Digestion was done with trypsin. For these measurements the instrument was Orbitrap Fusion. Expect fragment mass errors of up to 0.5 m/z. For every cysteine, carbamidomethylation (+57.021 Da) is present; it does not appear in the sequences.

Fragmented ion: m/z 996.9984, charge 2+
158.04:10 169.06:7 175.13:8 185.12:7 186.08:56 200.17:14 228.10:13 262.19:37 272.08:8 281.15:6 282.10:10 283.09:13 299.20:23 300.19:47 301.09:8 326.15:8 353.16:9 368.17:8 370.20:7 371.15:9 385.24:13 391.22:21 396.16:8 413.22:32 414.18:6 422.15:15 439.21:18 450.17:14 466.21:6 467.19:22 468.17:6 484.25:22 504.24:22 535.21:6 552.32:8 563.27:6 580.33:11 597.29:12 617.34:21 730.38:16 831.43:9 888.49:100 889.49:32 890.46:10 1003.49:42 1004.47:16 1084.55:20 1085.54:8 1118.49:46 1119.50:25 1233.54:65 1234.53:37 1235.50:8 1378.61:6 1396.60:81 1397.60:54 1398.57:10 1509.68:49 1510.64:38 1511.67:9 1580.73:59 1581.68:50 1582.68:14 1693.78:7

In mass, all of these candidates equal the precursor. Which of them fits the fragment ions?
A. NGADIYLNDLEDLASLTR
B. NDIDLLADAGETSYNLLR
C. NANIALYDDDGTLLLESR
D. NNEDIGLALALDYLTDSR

Select C (NANIALYDDDGTLLLESR). Series b and y, matched ions: 1 for A, 1 for B, 20 for C and 2 for D.

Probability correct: 0.99
What each peak is:
| m/z | ion |
|---|---|
| 158.04 | a2 or y1-NH3 |
| 169.06 | b2-NH3 |
| 175.13 | y1 |
| 186.08 | b2 |
| 262.19 | y2 |
| 272.08 | a3 |
| 282.10 | b3-H2O |
| 283.09 | b3-NH3 |
| 300.19 | b3 |
| 385.24 | a4 |
| 391.22 | y3 |
| 396.16 | b4-NH3 |
| 413.22 | b4 |
| 414.18 | b4 13C |
| 466.21 | b5-H2O |
| 467.19 | b5-NH3 |
| 468.17 | b5-NH3 13C |
| 484.25 | b5 |
| 504.24 | y4 |
| 580.33 | b6-NH3 |
| 597.29 | b6 |
| 617.34 | y5 |
| 730.38 | y6 |
| 831.43 | y7 |
| 888.49 | y8 |
| 889.49 | y8 13C |
| 1003.49 | y9 |
| 1004.47 | y9 13C |
| 1118.49 | y10 |
| 1119.50 | y10 13C |
| 1233.54 | y11 |
| 1234.53 | y11 13C |
| 1378.61 | y12-H2O |
| 1396.60 | y12 |
| 1397.60 | y12 13C |
| 1509.68 | y13 |
| 1510.64 | y13 13C |
| 1580.73 | y14 |
| 1581.68 | y14 13C |
| 1693.78 | y15 |